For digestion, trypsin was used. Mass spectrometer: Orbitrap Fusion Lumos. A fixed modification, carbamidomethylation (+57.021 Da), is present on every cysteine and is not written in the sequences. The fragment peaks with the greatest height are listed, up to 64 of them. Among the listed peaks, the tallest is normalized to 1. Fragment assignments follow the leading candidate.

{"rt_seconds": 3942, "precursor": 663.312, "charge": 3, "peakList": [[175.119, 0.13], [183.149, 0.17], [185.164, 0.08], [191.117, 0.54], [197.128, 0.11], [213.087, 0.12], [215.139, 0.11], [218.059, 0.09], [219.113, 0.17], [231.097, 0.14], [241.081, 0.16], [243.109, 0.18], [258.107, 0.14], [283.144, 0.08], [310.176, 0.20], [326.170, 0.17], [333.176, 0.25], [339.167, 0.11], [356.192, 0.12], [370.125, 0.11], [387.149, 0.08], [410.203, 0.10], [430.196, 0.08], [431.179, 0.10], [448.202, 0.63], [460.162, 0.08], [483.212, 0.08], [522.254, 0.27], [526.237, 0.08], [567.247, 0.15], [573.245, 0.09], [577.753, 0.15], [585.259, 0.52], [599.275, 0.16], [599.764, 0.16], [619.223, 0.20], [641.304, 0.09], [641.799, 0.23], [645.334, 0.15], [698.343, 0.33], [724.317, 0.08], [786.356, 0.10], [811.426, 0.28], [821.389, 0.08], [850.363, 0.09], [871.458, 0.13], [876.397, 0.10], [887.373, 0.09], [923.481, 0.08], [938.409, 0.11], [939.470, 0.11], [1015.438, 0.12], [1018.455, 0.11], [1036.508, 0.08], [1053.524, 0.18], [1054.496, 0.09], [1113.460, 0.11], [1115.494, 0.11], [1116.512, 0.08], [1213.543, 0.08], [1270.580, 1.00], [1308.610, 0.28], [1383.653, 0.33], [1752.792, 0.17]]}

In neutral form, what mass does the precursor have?
Result 1986.914 Da; calc: (m/z − 1.00728) × 3.

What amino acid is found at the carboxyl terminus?
It is lysine (K).

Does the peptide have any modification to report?
Yes. Modification entry: deamidation on N14.

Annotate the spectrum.
191.117  a2
218.059  internal GC
219.113  b2
243.109  internal NQ
258.107  internal QE
333.176  y3
356.192  internal NQL
387.149  internal QEE
430.196  y4-H2O
431.179  y4-NH3
448.202  y4
460.162  internal GCNQ
567.247  y5-H2O
585.259  y5
698.343  y6
811.426  y7
821.389  y14 2+
876.397  y15-H2O 2+
939.470  y8
1036.508  y9-NH3
1053.524  y9
1213.543  y10
1270.580  y11
1383.653  y12
1752.792  y15-NH3

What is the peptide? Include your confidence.
1. AFQEEIGCNQLLHN(deam)GEK	0.99

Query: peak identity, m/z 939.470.
The annotation at m/z 939.470 is y8, which stands for the last 8 residues (QLLHNGEK), charge 1+.

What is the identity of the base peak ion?
The signal at m/z 1270.580 is annotated y11: the last 11 residues (GCNQLLHNGEK), charge 1+.

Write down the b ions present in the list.
b2.

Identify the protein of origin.
Peptidase M20 dimerisation domain-containing protein (g.19009, A0A1B6G8F7, Cuerna arida), residues 145 to 161.